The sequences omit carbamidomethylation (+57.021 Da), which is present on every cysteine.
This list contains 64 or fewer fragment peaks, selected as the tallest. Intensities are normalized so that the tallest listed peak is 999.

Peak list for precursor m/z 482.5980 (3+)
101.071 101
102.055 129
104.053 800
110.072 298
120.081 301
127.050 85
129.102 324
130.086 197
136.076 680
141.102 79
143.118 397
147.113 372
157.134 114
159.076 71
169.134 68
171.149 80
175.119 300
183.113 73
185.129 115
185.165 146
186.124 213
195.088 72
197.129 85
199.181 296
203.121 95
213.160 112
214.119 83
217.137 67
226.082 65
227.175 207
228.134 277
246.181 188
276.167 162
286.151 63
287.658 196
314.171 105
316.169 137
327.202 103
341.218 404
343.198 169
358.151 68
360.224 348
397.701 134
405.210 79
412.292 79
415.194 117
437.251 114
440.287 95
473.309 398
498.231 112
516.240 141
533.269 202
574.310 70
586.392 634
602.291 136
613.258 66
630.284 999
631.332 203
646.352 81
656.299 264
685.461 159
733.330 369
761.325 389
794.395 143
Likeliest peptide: REETNMVIINVK
Est. probability: 99%
Mods: none; Molecular formula: C61H108N18O20S; Calculated monoisotopic mass: 1444.7708 Da; Error: +0.9 ppm; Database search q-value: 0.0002; Neutral mass: 1444.772 Da
What each peak is:
101.071 101 ?
102.055 129 imm E
104.053 800 imm M
110.072 298 ?
120.081 301 ?
127.050 85 ?
129.102 324 y1-18
130.086 197 y1-17
136.076 680 ?
141.102 79 ?
143.118 397 ?
147.113 372 y1
157.134 114 ?
159.076 71 ?
169.134 68 ?
171.149 80 ?
175.119 300 ?
183.113 73 ?
185.129 115 ?
185.165 146 ?
186.124 213 ?
195.088 72 ?
197.129 85 ?
199.181 296 ?
203.121 95 ?
213.160 112 ?
214.119 83 ?
217.137 67 ?
226.082 65 ?
227.175 207 ?
228.134 277 ?
246.181 188 y2
276.167 162 ?
286.151 63 b2
287.658 196 ?
314.171 105 ?
316.169 137 ?
327.202 103 int(INV)
341.218 404 int(IIN)
343.198 169 y3-17
358.151 68 ?
360.224 348 y3
397.701 134 ?
405.210 79 ?
412.292 79 ?
415.194 117 b3
437.251 114 ?
440.287 95 int(VIIN)
473.309 398 y4
498.231 112 b4-18
516.240 141 b4
533.269 202 ?
574.310 70 ?
586.392 634 y5
602.291 136 a5
613.258 66 b5-17
630.284 999 b5
631.332 203 ?
646.352 81 ?
656.299 264 ?
685.461 159 y6
733.330 369 a6
761.325 389 b6
794.395 143 ?
Likely co-fragmented peptide: IAELENQLQETR, charge 3, m/z 481.92; its peaks: 175.119 = y1; 185.129 = b2; 276.167 = y2; 314.171 = b3; 405.210 = y3; 533.269 = y4; 646.352 = y5

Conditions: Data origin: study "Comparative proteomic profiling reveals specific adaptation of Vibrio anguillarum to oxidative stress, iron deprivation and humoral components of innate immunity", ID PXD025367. Cleavage enzyme: trypsin. Which instrument and fragmentation? Q Exactive and HCD.